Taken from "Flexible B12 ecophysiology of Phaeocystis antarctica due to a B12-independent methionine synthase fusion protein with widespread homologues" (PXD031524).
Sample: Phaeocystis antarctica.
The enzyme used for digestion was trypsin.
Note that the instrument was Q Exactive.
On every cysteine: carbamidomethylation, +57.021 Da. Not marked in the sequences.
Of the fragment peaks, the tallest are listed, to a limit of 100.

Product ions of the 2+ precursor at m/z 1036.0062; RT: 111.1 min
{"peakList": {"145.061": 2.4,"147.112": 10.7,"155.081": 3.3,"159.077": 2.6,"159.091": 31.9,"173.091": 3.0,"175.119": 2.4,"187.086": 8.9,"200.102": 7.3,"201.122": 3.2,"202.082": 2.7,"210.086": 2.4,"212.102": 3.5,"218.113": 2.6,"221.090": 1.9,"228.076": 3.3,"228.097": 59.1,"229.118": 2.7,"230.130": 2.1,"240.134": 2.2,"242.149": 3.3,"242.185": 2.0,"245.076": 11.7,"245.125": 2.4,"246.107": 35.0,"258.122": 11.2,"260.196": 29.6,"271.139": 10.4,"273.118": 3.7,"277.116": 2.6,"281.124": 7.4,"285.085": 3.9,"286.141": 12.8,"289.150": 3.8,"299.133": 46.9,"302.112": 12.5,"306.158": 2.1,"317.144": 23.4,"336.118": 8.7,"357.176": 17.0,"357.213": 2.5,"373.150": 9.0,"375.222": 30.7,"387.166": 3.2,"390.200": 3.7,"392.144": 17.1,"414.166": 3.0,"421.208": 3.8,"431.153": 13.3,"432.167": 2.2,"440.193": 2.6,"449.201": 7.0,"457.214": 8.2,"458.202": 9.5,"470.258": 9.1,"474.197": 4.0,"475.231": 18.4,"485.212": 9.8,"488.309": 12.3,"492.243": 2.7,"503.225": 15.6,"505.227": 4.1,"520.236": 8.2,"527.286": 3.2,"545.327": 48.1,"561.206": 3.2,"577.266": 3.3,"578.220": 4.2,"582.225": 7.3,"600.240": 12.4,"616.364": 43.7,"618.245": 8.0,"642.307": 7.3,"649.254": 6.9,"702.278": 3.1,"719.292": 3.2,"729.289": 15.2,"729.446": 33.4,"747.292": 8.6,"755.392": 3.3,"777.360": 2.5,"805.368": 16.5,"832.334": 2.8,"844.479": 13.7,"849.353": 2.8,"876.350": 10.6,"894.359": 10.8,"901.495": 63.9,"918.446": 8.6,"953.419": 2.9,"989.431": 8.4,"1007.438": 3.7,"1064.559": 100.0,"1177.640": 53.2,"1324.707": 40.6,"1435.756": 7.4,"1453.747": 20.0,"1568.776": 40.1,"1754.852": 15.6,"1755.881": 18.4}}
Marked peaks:
| m/z | ion |
|---|---|
| 145.061 | b2 |
| 147.112 | y1 |
| 155.081 | internal TA-H2O |
| 159.077 | internal GT |
| 159.091 | W immonium |
| 173.091 | internal TA |
| 201.122 | internal DL-CO |
| 218.113 | a3 |
| 221.090 | internal YG |
| 228.097 | b3-H2O |
| 229.118 | internal DL |
| 230.130 | internal AW-CO |
| 242.149 | internal LAG |
| 242.185 | y2-H2O |
| 245.076 | internal DE |
| 246.107 | b3 |
| 258.122 | internal AW |
| 260.196 | y2 |
| 277.116 | internal EF |
| 286.141 | internal GDL |
| 289.150 | a4 |
| 299.133 | b4-H2O |
| 302.112 | internal WD |
| 317.144 | b4 |
| 336.118 | internal YGD |
| 357.176 | internal GDLA |
| 357.213 | y3-H2O |
| 373.150 | internal AWD |
| 375.222 | y3 |
| 390.200 | internal EFI |
| 392.144 | internal DEF |
| 431.153 | internal WDE |
| 449.201 | internal IYGD |
| 474.197 | internal TAWD |
| 475.231 | a5 |
| 485.212 | b5-H2O |
| 488.309 | y4 |
| 503.225 | b5 |
| 505.227 | internal DEFI |
| 545.327 | y5 |
| 578.220 | internal WDEF |
| 600.240 | b6-H2O |
| 616.364 | y6 |
| 618.245 | b6 |
| 719.292 | a7 |
| 729.289 | b7-H2O |
| 729.446 | y7 |
| 747.292 | b7 |
| 844.479 | y8 |
| 876.350 | b8-H2O |
| 894.359 | b8 |
| 901.495 | y9 |
| 989.431 | b9-H2O |
| 1007.438 | b9 |
| 1064.559 | y10 |
| 1177.640 | y11 |
| 1324.707 | y12 |
| 1453.747 | y13 |
| 1568.776 | y14 |
| 1754.852 | y15 |
Possible peptides:
#1 SGTAWDEFIYGDLAGLDLK	high
Backbone bonds with an ion: 17 of 18
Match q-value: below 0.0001
Protein: Flavodoxin-like domain-containing protein (PANT1444_LOCUS19329, A0A6T7TZC0)
Organism: Phaeocystis antarctica
Observed mass: 2069.998 Da